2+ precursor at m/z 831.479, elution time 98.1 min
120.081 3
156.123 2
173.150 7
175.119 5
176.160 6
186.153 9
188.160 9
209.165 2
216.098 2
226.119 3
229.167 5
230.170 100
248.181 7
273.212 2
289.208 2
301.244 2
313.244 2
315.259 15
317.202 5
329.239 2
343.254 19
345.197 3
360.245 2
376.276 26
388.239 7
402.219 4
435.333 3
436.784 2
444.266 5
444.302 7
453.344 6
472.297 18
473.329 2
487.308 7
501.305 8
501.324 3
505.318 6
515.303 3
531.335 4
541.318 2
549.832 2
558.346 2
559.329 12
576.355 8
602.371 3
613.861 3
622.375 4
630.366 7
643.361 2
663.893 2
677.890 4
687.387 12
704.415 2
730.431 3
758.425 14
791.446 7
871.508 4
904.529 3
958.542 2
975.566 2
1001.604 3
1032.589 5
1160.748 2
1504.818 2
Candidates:
  [+229.1629]-LESAGAISQAEK[+229.1629] (confidence 99%)
Formula: C66[13C]8H126N16[15N]2O24
Cleavages seen: 11 of 11
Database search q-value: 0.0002
Observed mass: 1660.943 Da
Order not shown by the fragments: none
What each peak is:
- 216.10: internal SQ
- 230.17: intact tag
- 315.26: a(1)
- 343.25: b(1)
- 376.28: y(1)
- 444.30: a(2)
- 472.30: b(2)
- 487.31: y(2)-H2O
- 505.32: y(2)
- 531.34: a(3)
- 541.32: b(3)-H2O
- 558.35: y(3)-H2O
- 559.33: b(3)
- 576.36: y(3)
- 602.37: a(4)
- 630.37: b(4)
- 687.39: b(5)
- 704.42: y(4)
- 730.43: a(6)
- 758.43: b(6)
- 791.45: y(5)
- 871.51: b(7)
- 904.53: y(6)
- 958.54: b(8)
- 975.57: y(7)
- 1032.59: y(8)

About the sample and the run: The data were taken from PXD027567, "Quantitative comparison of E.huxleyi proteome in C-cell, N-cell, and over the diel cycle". The material is from Emiliania huxleyi. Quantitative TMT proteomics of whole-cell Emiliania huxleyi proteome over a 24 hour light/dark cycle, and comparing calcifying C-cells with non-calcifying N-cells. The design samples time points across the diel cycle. Cleavage enzyme: trypsin. Instrument used: Q Exactive HF. Fragmentation used: HCD.